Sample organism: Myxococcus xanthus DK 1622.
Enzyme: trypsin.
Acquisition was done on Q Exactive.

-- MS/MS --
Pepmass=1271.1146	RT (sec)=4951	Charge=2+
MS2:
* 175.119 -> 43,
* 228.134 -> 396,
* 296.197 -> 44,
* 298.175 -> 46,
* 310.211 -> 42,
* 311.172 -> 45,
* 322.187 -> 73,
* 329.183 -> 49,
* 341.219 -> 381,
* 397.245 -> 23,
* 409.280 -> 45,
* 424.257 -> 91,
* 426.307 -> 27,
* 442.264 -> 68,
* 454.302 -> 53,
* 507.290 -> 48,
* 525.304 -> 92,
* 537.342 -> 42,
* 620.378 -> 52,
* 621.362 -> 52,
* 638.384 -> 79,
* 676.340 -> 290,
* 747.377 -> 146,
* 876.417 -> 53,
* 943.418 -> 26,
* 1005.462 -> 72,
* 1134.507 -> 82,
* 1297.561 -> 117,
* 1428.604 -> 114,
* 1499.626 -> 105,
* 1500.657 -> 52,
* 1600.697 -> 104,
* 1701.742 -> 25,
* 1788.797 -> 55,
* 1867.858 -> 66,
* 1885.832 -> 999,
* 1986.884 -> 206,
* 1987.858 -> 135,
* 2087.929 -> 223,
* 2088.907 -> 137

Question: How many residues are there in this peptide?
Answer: 23 residues.

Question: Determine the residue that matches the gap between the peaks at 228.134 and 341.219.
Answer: A difference of 113.085 is observed; it matches leucine or isoleucine (L/I), residue mass 113.084.

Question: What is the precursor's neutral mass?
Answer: (m/z − 1.00728) × 2 = 2540.215 Da.

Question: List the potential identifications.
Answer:
1. LNLLTTPSTTAMYEEEAPAGEFR | 99%

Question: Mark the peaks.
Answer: 175.119: y1 | 322.187: y2 | 676.340: y6 | 747.377: y7 | 876.417: y8 | 1005.462: y9 | 1134.507: y10 | 1297.561: y11 | 1428.604: y12 | 1600.697: y14 | 1701.742: y15 | 1885.832: y17 | 943.418: y17(2+) | 1986.884: y18 | 2087.929: y19 | 228.134: b2 | 341.219: b3 | 454.302: b4 | 537.342: b5-H2O | 638.384: b6-H2O | 426.307: a4 | 442.264: internal NLLT

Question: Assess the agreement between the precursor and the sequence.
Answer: The mass error is +1.6 ppm, as the calculated m/z is 1271.1125.

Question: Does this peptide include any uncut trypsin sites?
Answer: Missed cleavages: none.